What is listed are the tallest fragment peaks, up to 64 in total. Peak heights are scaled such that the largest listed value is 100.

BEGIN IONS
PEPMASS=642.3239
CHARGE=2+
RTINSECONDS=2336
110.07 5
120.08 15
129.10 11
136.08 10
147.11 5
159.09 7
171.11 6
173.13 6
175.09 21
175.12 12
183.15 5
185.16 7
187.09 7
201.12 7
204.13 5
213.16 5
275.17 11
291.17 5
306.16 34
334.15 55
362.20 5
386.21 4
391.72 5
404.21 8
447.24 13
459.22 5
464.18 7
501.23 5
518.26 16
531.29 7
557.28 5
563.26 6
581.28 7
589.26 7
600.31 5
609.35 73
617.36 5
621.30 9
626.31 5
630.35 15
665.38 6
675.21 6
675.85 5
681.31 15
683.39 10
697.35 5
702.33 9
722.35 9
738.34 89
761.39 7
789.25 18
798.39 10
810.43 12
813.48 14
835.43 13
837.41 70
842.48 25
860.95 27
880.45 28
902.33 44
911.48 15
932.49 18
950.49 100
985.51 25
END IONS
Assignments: 120.08 [imm(F)], 129.10 [y1-H2O], 136.08 [imm(Y)], 147.11 [y1], 159.09 [imm(W)], 185.16 [int(LV-CO)], 204.13 [y2], 213.16 [int(LV)], 275.17 [y3], 306.16 [a2], 334.15 [b2], 386.21 [y4-H2O], 404.21 [y4], 447.24 [b3], 464.18 [int(GYNE)], 501.23 [y5-NH3], 518.26 [y5], 681.31 [y6], 738.34 [y7], 837.41 [y8], 950.49 [y9]
Hits:
#1 FWLVGYNEAGK 99%
Precursor error: -1.1 ppm
Explained intensity: 48%
Backbone bonds with an ion: 9 of 10
Neutral mass: 1282.633 Da

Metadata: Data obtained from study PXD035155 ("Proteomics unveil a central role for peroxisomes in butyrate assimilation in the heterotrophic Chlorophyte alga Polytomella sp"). Sample origin: Polytomella sp. SAG 198.80. The sample: strain: SAG 198.80; material: cells; medium: HBP medium with butyrate (1 gC/L); time: exponential growth phase. Protein cleavage by trypsin. The spectra were recorded on Q Exactive HF.